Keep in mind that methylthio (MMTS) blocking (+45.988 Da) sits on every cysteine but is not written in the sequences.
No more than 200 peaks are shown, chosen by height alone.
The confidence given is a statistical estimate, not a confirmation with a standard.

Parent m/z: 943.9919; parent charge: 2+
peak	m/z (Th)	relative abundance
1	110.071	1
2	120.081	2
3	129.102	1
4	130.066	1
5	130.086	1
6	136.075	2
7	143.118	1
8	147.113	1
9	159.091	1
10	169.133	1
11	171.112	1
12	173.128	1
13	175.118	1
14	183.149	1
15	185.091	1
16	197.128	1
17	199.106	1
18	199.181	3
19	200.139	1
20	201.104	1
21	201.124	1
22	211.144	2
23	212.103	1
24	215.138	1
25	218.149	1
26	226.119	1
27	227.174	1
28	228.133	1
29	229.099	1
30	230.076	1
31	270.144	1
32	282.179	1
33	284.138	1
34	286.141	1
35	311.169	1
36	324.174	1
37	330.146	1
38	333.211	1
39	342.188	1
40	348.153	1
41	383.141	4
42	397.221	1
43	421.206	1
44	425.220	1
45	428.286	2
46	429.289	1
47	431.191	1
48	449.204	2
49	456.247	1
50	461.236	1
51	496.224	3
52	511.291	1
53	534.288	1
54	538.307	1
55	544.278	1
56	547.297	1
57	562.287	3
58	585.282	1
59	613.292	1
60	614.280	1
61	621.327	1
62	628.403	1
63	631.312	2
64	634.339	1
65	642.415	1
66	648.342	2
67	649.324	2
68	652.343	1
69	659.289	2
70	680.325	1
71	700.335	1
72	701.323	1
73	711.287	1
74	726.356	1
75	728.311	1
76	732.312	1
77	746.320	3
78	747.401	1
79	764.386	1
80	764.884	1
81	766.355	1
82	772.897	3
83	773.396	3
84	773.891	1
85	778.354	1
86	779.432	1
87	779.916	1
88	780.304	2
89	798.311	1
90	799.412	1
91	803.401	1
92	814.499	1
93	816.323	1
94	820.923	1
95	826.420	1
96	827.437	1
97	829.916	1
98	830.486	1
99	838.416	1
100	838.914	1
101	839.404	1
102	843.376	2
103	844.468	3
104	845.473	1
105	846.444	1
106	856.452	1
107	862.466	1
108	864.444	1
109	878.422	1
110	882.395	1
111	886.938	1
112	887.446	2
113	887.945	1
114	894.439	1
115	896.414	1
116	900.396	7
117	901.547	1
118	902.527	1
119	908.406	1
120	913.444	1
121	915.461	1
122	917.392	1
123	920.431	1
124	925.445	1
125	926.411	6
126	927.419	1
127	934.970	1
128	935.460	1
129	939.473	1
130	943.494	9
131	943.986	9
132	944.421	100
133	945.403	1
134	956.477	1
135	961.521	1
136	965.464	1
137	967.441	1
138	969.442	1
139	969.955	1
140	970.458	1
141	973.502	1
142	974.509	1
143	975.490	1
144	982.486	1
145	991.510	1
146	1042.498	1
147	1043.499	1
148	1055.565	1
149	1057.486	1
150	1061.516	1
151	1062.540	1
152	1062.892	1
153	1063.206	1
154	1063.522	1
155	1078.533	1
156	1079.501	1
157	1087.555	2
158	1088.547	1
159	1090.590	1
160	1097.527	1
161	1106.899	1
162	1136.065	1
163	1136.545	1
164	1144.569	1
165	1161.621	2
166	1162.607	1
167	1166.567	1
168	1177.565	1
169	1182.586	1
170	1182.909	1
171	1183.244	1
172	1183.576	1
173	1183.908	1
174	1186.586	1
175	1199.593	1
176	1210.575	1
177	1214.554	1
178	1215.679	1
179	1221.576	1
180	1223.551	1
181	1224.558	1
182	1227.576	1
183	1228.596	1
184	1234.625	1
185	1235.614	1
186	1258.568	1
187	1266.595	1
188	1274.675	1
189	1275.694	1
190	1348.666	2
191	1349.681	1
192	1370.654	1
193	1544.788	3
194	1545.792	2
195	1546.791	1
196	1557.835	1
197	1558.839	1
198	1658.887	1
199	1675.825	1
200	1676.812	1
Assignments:
* 120.08 = Imm-F
* 175.12 = y1
* 183.15 = a2
* 211.14 = b2
* 311.17 = int. PVN
* 324.17 = b3-H2O
* 342.19 = b3
* 425.22 = int. PMPV
* 538.31 = b5
* 544.28 = y9^2
* 547.30 = y4
* 634.34 = y5
* 652.34 = b6
* 701.32 = int. PVNFNE
* 764.39 = y13-NH3^2
* 764.88 = y13-NH3^2 iso1
* 772.90 = y13^2
* 773.40 = y13^2 iso1
* 773.89 = y13^2 iso2
* 799.41 = b7
* 827.44 = y7-NH3
* 838.42 = y14^2
* 838.91 = y14^2 iso1
* 844.47 = y7
* 845.47 = y7 iso1
* 878.42 = y15-NH3^2
* 886.94 = y15^2
* 887.45 = y15^2 iso1
* 887.95 = y15^2 iso2
* 934.97 = precursor-NH3^2
* 956.48 = y8-NH3
* 973.50 = y8
* 974.51 = y8 iso1
* 1042.50 = b9
* 1043.50 = b9 iso1
* 1087.56 = y9
* 1234.63 = y10
* 1348.67 = y11
* 1349.68 = y11 iso1
* 1544.79 = y13
* 1545.79 = y13 iso1
* 1546.79 = y13 iso2
* 1675.83 = y14
Suggested sequence: IPMPVNFNEPLSMLQR as its M+1 isotope - very likely
PTMs: none | Molecular formula: C84H136N22O23S2 | Theoretical neutral mass: 1884.9590 Da | Bond coverage: 11 of 15 | Neutral mass: 1885.969 Da (M+1 peak) | Residues whose order the peaks leave open: P4-V5, P10-L11, M13-Q15

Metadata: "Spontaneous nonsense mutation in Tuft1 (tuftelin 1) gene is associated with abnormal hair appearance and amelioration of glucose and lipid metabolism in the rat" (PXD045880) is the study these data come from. The material is from Rattus norvegicus. Conditions of this sample: strain: BXH6 recombinant inbred; material: liver; genotype: wild type. Peptides were produced with trypsin as the protease. Instrument used: Orbitrap Exploris 480. Fragmentation used: HCD.